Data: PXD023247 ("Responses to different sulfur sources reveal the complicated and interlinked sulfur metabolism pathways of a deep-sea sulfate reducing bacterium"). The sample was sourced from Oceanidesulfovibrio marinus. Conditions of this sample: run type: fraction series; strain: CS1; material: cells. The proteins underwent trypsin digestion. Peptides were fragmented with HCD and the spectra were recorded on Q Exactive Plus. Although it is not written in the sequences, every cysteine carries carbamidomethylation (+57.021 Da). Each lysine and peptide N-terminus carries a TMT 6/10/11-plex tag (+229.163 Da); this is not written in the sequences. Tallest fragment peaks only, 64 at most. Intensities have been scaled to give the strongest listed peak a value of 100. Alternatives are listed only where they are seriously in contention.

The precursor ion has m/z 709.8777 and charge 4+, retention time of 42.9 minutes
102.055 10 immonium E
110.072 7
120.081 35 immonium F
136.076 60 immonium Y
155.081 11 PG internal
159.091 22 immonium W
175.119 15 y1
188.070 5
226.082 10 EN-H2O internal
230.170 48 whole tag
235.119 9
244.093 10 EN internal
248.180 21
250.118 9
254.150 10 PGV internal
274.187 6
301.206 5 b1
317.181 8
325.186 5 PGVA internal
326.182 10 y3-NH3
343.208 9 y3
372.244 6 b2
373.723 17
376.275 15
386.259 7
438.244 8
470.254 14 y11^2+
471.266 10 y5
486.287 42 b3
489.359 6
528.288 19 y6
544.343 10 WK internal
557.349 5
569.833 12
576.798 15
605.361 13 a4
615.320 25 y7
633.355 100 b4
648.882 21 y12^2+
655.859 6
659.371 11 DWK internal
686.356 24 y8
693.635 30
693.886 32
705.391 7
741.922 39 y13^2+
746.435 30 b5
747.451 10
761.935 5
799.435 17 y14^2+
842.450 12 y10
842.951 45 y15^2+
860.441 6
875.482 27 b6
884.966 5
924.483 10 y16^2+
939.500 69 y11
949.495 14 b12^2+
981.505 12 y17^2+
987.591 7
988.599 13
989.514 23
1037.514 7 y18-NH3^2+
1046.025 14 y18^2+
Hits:
#1 AANFIENYSDWKPGVASGGAPAR (confidence 0.99)
Modified residues: only the fixed ones
Formula: C122[13C]8H196N32[15N]2O37
Theoretical neutral mass: 2835.4710 Da
Error: +3.8 ppm
Explained intensity: 74%
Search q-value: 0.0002